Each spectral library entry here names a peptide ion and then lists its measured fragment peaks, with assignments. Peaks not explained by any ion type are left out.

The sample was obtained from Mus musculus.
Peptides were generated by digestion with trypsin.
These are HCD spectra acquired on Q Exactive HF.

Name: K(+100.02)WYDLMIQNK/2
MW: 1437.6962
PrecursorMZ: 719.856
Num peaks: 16
101.071 69 imm Q
104.053 13 imm M
129.102 100 y1-H2O
130.087 16 y1-NH3
136.075 12 imm Y
147.113 28 y1
159.091 12 imm W
201.123 22 a1
261.156 27 y2
371.202 15 y3-H2O
372.186 22 y3-NH3
387.201 92 a2
389.213 20 y3
415.196 22 b2
502.299 14 y4
1024.513 24 y8
Confidence in the match: 0.99

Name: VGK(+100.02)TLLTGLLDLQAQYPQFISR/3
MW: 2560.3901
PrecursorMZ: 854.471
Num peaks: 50
101.071 19 imm Q
120.081 16 imm F
129.102 11 a2
136.075 24 imm Y
175.119 18 y1
200.103 17 QA internal
201.123 19 IS internal
215.139 6 TL internal
226.118 19 PQ internal
229.118 17 LD internal
242.150 15 LQ internal
254.150 4 LTG-H2O internal
262.151 34 y2
272.161 6 LTG internal
286.141 6 GK(+100.02) internal
328.162 5 QAQ internal
342.202 8 LLD internal
357.176 6 DLQ internal
369.176 8 GK(+100.02)T-H2O internal
373.187 11 PQF internal
374.211 17 y6^2+
375.236 13 y3
385.204 14 b3
387.190 5 GK(+100.02)T internal
399.225 10 GLLD internal
426.743 5 b8-H2O^2+
428.215 5 DLQA internal
468.243 7 b4-H2O
486.258 8 b4
500.274 13 GK(+100.02)TL internal
522.303 13 y4
581.329 10 b5-H2O
599.344 7 b5
650.365 7 y5
694.419 7 b6-H2O
712.431 8 b6
730.388 6 y6-NH3
747.415 100 y6
795.457 6 b7-H2O
813.465 5 b7
852.482 8 b8-H2O
870.500 9 b8
910.478 40 y7
965.567 6 b9-H2O
983.587 8 b9
1021.515 6 y8-NH3
1038.534 24 y8
1109.574 29 y9
1211.685 8 b11
1237.625 12 y10
Confidence in the match: 0.99

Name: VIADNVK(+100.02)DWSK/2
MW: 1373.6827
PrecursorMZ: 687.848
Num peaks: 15
129.102 38 y1-H2O
130.086 12 y1-NH3
147.113 18 y1
185.165 100 a2
213.159 37 b2
234.145 8 y2
300.156 5 IAD internal
301.115 5 ADN internal
400.182 7 ADNV internal
420.223 13 y3
535.251 13 y4
763.359 11 y5
976.470 5 y7
1091.506 4 y8
1162.536 15 y9
Confidence in the match: 0.99